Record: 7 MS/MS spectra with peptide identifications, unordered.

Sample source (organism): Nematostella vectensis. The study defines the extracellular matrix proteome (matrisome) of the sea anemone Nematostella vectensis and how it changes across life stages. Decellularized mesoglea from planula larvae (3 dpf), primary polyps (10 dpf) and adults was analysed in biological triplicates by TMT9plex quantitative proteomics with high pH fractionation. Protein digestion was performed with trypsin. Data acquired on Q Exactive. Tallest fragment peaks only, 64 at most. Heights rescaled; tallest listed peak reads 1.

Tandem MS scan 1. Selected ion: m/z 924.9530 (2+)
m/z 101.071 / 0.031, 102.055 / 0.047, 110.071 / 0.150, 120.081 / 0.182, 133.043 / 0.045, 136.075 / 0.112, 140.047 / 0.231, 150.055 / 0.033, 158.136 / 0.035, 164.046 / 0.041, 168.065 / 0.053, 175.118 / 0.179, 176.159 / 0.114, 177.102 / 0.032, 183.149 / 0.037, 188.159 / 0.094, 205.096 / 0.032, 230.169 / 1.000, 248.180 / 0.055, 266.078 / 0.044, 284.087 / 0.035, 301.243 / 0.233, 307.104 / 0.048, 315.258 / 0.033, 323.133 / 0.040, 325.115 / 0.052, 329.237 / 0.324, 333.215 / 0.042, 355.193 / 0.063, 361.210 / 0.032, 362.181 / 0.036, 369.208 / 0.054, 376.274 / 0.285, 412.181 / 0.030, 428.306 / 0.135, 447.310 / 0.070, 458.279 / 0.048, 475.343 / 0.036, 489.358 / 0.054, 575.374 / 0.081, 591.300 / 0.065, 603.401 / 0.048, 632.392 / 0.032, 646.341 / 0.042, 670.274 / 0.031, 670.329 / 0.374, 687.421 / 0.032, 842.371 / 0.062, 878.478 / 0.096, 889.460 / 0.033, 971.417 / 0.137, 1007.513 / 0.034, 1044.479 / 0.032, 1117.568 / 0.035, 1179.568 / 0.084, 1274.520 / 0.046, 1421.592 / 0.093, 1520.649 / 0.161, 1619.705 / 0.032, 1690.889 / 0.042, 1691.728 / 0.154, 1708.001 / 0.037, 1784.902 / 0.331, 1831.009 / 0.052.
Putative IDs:
- [+229.1629]-VVFSTDEGDSGFGFR | confident
Monoisotopic mass: 1847.8893 Da | Bonds covered: 7 of 14 | Protein: CUB domain-containing protein (NEMVEDRAFT_v1g239035, A7RL16)
Assigned peaks:
102.055: immonium E
120.081: immonium F
175.118: y(1)
230.169: intact tag
301.243: a(1)
329.237: b(1)
362.181: y(3)-NH3
428.306: b(2)
575.374: b(3)
670.329: y(6)
842.371: y(8)
878.478: b(6)
971.417: y(9)
1007.513: b(7)
1179.568: b(9)
1274.520: y(12)
1421.592: y(13)
1520.649: y(14)

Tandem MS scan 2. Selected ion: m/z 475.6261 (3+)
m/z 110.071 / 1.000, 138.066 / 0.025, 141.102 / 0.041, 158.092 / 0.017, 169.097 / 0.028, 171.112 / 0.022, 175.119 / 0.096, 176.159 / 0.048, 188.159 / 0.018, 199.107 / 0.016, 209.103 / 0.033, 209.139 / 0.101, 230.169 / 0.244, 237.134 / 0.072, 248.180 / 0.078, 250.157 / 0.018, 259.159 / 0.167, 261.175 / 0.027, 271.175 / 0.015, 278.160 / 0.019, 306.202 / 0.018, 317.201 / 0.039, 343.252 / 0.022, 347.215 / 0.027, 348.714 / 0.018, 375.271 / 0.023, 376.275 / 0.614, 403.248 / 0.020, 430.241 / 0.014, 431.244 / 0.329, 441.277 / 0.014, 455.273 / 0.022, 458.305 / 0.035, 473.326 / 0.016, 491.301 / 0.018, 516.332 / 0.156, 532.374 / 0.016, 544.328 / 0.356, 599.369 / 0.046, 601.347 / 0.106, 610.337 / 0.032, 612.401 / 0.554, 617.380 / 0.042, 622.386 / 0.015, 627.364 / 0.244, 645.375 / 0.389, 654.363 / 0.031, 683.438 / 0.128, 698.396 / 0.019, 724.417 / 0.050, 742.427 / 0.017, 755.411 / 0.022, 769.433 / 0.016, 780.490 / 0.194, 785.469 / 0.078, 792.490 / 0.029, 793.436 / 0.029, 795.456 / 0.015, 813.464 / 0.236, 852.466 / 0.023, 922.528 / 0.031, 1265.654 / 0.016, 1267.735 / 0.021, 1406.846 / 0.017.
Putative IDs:
- [+229.1629]-SNLTPAHVK[+229.1629] | confident
Monoisotopic mass: 1423.8553 Da | Bonds covered: 7 of 8 | Protein: COMM domain-containing protein (NEMVEDRAFT_v1g116741, A7SFX4)
Assigned peaks:
110.071: immonium H
141.102: int PA-CO
169.097: int PA
171.112: int TP-CO
199.107: int TP
209.103: int AH
209.139: int HV-CO
230.169: intact tag
237.134: int HV
317.201: b(1)
376.275: y(1)
403.248: a(2)
431.244: b(2)
441.277: y(6) 2+
516.332: a(3)
544.328: b(3)
612.401: y(3)
617.380: a(4)
627.364: b(4)-H2O
645.375: b(4)
683.438: y(4)
724.417: b(5)-H2O
742.427: b(5)
780.490: y(5)
785.469: a(6)
795.456: b(6)-H2O
813.464: b(6)

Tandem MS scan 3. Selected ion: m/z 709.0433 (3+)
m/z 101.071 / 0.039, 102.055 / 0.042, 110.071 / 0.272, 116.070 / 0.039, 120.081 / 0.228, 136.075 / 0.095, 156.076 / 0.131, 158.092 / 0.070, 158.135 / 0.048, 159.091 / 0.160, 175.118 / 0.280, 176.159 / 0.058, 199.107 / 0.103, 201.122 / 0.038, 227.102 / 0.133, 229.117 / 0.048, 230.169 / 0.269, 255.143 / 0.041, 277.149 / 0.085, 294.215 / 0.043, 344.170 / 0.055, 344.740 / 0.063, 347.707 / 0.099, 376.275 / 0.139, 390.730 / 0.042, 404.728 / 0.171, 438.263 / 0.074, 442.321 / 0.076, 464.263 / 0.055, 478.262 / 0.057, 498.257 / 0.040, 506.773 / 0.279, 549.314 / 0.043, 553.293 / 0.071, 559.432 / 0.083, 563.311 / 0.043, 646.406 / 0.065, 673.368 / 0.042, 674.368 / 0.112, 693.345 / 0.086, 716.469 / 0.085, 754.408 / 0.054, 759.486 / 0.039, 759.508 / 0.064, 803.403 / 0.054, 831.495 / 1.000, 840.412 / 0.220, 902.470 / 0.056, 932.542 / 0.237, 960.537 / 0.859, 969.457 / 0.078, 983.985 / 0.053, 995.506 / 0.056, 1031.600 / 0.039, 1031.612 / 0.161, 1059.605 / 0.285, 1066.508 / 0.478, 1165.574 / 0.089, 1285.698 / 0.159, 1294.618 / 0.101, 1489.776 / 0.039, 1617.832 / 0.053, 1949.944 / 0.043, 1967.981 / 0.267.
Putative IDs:
- [+229.1629]-K[+229.1629]EDEVPEFGQFWR | confident
Monoisotopic mass: 2124.1046 Da | Bonds covered: 10 of 12 | Protein: ATP synthase subunit b (NEMVEDRAFT_v1g203782, A7RXX3)
Assigned peaks:
101.071: immonium Q
102.055: immonium E
120.081: immonium F
158.092: y(1)-NH3
159.091: immonium W
175.118: y(1)
199.107: int PE-CO
201.122: int EV-CO
227.102: int PE
229.117: int EV
230.169: intact tag
294.215: b(1) 2+
344.170: y(2)-NH3
559.432: a(1)
693.345: y(5)
716.469: b(2)
831.495: b(3)
840.412: y(6)
932.542: a(4)
960.537: b(4)
969.457: y(7)
1031.612: a(5)
1059.605: b(5)
1066.508: y(8)
1165.574: y(9)
1285.698: b(7)
1294.618: y(10)
1489.776: b(9)

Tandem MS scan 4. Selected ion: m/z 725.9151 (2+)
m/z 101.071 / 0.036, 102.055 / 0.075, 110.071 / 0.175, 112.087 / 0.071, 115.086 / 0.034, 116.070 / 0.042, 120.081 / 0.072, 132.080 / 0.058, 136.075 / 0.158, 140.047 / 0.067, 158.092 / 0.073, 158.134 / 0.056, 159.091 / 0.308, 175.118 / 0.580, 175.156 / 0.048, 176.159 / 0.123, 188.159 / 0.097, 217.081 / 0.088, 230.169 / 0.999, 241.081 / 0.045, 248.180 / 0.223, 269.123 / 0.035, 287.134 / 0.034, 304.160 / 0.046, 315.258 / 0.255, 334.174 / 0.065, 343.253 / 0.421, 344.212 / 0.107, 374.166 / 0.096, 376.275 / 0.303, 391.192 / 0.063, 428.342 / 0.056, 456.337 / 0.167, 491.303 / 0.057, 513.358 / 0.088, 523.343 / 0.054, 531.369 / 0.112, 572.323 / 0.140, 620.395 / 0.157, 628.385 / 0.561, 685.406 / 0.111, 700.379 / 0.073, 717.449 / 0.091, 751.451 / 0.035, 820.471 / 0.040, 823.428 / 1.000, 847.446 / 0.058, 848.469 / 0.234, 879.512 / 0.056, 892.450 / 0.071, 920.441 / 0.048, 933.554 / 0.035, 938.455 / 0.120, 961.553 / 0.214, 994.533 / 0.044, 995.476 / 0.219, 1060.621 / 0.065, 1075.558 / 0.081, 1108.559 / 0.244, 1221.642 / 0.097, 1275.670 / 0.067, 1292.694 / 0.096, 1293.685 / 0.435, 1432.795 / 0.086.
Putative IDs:
- [+229.1629]-NLDQFIDK[+229.1629] | probable
Monoisotopic mass: 1449.8233 Da | Bonds covered: 7 of 7 | Protein: Uncharacterized protein (NEMVEDRAFT_v1g175942, A7T0A2)
Assigned peaks:
101.071: immonium Q
120.081: immonium F
230.169: intact tag
344.212: b(1)
376.275: y(1)
491.303: y(2)
572.323: b(3)
700.379: b(4)
751.451: y(4)
847.446: b(5)
879.512: y(5)
994.533: y(6)
1075.558: b(7)

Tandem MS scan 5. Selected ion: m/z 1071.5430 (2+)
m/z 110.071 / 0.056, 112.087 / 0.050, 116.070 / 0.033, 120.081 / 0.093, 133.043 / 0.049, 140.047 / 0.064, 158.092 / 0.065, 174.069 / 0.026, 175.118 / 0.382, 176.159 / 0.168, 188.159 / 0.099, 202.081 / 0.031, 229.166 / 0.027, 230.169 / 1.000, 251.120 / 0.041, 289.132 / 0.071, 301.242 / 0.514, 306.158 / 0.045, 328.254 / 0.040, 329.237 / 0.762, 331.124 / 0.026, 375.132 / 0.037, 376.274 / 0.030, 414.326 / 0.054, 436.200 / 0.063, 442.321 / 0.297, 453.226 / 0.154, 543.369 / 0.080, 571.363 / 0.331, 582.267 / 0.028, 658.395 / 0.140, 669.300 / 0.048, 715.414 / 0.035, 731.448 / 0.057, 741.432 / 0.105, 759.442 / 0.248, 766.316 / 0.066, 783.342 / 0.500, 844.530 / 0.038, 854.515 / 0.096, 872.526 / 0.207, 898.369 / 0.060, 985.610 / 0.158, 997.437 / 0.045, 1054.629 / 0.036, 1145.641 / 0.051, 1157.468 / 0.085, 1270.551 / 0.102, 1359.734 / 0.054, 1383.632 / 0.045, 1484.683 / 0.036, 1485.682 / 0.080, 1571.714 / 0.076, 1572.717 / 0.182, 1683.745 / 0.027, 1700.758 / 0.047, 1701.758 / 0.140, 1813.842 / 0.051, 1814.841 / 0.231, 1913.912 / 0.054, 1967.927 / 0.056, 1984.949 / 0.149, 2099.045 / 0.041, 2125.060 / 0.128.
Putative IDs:
- [+229.1629]-VLESTILC[+57.0215]VDNSEFMR | confident
Monoisotopic mass: 2141.0700 Da | Bonds covered: 15 of 15 | Protein: 26S proteasome non-ATPase regulatory subunit 4 (NEMVEDRAFT_v1g236108, A7SYY2)
Assigned peaks:
112.087: immonium R-NH3
120.081: immonium F
133.043: immonium C(cam)
158.092: y(1)-NH3
175.118: y(1)
202.081: int NS
230.169: intact tag
289.132: y(2)-NH3
301.242: a(1)
306.158: y(2)
329.237: b(1)
331.124: int NSE
375.132: int C[+57.0215]VD
414.326: a(2)
436.200: y(3)-NH3
442.321: b(2)
453.226: y(3)
543.369: a(3)
571.363: b(3)
582.267: y(4)
658.395: b(4)
669.300: y(5)
731.448: a(5)
741.432: b(5)-H2O
759.442: b(5)
766.316: y(6)-NH3
783.342: y(6)
844.530: a(6)
854.515: b(6)-H2O
872.526: b(6)
898.369: y(7)
985.610: b(7)
997.437: y(8)
1145.641: b(8)
1157.468: y(9)
1270.551: y(10)
1359.734: b(10)
1383.632: y(11)
1484.683: y(12)
1571.714: y(13)
1700.758: y(14)
1813.842: y(15)

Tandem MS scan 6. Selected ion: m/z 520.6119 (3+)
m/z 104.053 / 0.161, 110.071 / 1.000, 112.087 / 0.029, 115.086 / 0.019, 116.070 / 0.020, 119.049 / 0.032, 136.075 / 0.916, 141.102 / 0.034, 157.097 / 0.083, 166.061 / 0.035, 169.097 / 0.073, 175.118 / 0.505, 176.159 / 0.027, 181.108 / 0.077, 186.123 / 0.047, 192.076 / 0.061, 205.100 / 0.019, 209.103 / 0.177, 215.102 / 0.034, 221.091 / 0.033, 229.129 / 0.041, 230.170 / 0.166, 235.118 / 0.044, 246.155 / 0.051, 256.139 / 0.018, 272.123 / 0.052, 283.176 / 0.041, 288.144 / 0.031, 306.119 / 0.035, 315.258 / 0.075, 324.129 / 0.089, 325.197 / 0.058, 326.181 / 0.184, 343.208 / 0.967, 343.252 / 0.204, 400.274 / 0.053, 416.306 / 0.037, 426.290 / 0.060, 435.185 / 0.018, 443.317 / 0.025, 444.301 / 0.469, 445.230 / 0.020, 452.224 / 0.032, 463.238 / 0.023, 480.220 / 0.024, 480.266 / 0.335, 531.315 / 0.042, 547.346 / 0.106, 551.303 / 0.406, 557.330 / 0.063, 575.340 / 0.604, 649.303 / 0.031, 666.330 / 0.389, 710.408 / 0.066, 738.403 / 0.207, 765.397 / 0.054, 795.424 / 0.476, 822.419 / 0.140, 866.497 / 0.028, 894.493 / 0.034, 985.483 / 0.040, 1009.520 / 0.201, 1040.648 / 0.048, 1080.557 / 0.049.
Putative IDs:
- [+229.1629]-LTMYGVDAHPAR | confident
Monoisotopic mass: 1558.8129 Da | Bonds covered: 11 of 11 | Protein: FERM domain-containing protein (NEMVEDRAFT_v1g21807, A7SJJ3)
Assigned peaks:
104.053: immonium M
110.071: immonium H
112.087: immonium R-NH3
136.075: immonium Y
141.102: int PA-CO
157.097: int GV
169.097: int PA
175.118: y(1)
181.108: int AH-CO
209.103: int AH
215.102: int VD
221.091: int YG
229.129: y(2)-NH3
230.170: intact tag
235.118: int HP
246.155: y(2)
272.123: int GVD
315.258: a(1)
324.129: int DAH
325.197: y(3)-H2O
326.181: y(3)-NH3
343.208: y(3)
343.252: b(1)
416.306: a(2)
426.290: b(2)-H2O
435.185: int YGVD
444.301: b(2)
463.238: y(4)-NH3
480.266: y(4)
547.346: a(3)
551.303: y(5)
557.330: b(3)-H2O
575.340: b(3)
649.303: y(6)-NH3
666.330: y(6)
710.408: a(4)
738.403: b(4)
765.397: y(7)
795.424: b(5)
822.419: y(8)
866.497: a(6)
894.493: b(6)
985.483: y(9)
1009.520: b(7)
1080.557: b(8)

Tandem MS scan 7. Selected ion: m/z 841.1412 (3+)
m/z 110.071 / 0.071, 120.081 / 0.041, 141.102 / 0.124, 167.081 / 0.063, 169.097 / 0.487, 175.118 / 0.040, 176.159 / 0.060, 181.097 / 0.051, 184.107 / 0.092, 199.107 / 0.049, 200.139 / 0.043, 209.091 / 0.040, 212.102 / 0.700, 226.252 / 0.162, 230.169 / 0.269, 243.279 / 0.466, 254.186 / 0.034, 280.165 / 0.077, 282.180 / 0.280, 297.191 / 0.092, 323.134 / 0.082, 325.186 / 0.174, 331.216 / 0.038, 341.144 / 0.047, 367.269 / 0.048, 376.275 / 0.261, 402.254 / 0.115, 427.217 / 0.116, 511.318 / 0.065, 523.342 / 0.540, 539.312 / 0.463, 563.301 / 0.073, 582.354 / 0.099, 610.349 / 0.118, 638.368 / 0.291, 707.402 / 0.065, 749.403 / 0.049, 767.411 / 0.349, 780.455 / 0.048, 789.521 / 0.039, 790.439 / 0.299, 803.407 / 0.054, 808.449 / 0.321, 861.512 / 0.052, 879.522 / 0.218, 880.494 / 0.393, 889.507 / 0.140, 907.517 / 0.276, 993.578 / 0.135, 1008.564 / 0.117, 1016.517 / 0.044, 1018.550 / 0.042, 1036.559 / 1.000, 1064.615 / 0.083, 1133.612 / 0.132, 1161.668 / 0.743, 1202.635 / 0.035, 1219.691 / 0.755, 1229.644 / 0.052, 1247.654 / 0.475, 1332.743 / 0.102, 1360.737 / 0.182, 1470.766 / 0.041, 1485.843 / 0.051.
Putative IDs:
- [+229.1629]-TAHAPTVEPNIPAILEDFK[+229.1629] | confident
Monoisotopic mass: 2520.3994 Da | Bonds covered: 18 of 18 | Protein: Nucleolar protein 6 (NEMVEDRAFT_v1g167381, A7S7H5)
Assigned peaks:
110.071: immonium H
120.081: immonium F
141.102: int AP-CO
169.097: int AP
181.097: int PT-H2O
184.107: int PN-CO
199.107: int PT
212.102: int PN
230.169: intact tag
282.180: int IPA
323.134: int EPN-H2O
325.186: int PNI
331.216: b(1)
341.144: int EPN
376.275: y(1)
402.254: b(2)
427.217: int PTVE
511.318: a(3)
523.342: y(2)
539.312: b(3)
582.354: a(4)
610.349: b(4)
638.368: y(3)
707.402: b(5)
749.403: y(4)-H2O
767.411: y(4)
780.455: a(6)
790.439: b(6)-H2O
808.449: b(6)
879.522: a(7)
880.494: y(5)
889.507: b(7)-H2O
907.517: b(7)
993.578: y(6)
1008.564: a(8)
1018.550: b(8)-H2O
1036.559: b(8)
1064.615: y(7)
1133.612: b(9)
1161.668: y(8)
1229.644: b(10)-H2O
1247.654: b(10)
1332.743: a(11)
1360.737: b(11)
1485.843: y(11)